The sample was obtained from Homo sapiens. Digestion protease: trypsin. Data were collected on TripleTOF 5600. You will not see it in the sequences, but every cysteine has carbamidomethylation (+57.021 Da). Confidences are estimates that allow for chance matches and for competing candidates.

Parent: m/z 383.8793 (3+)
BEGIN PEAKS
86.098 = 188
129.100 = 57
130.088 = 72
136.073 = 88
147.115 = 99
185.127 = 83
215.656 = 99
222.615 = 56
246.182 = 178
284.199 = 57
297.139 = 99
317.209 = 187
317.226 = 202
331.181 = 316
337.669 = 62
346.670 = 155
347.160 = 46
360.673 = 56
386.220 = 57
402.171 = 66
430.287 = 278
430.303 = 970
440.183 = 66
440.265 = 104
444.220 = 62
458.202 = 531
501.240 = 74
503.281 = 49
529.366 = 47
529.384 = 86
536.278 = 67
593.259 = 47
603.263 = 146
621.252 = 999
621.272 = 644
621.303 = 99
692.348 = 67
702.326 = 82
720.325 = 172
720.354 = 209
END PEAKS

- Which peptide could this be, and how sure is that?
  1. ERGDYVLAVK: 99%

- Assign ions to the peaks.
  imm. L/I	86.10
y1-NH3+	130.09
imm. Y	136.07
y1+	147.12
y4++	215.66
y2+	246.18
int(VLA)	284.20
y3+	317.23
b6++	360.67
y4+	430.30
b4-H2O+	440.18
b8-NH3++	444.22
b4+	458.20
y5+	529.37
b5-H2O+	603.26
b5+	621.27
b6-H2O+	702.33
b6+	720.33

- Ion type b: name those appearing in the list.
  b4, b5 and b6.

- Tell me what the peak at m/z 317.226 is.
  At m/z 317.226: y3+, corresponding to the last 3 residues (AVK), charge 1+.

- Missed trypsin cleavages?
  Cleavage did not occur after R2; the total is 1.